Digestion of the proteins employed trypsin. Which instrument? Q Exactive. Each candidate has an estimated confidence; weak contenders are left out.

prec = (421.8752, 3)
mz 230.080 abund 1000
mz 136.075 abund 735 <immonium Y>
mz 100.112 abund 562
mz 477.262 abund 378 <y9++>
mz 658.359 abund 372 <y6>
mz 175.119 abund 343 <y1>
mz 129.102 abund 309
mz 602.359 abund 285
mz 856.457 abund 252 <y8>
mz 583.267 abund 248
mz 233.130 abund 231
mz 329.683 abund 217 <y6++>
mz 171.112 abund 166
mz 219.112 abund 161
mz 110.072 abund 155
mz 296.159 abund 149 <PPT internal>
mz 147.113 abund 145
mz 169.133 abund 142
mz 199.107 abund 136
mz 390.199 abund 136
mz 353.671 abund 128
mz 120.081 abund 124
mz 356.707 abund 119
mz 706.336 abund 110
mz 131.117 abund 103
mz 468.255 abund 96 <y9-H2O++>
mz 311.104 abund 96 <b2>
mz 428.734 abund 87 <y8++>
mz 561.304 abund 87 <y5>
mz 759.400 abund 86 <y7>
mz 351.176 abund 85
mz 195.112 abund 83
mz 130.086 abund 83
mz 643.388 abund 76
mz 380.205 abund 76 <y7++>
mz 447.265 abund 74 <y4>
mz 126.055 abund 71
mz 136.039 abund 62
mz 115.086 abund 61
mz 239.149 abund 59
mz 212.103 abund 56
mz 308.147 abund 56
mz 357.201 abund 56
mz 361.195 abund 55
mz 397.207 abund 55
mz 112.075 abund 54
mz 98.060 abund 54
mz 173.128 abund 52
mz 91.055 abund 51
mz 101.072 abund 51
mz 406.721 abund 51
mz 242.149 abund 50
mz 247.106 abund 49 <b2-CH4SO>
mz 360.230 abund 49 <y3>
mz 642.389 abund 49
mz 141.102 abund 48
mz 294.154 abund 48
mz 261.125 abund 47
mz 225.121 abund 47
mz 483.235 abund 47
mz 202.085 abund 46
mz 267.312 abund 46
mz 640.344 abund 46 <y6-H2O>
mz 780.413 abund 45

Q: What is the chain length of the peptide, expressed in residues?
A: Number of residues: 11.

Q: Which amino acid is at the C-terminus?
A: Arginine, written R.

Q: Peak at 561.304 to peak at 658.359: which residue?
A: A difference of 97.055 is observed; it matches proline (P), residue mass 97.053.

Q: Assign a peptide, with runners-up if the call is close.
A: {"YM[Oxidation]PPTPNSGKR": "99%"}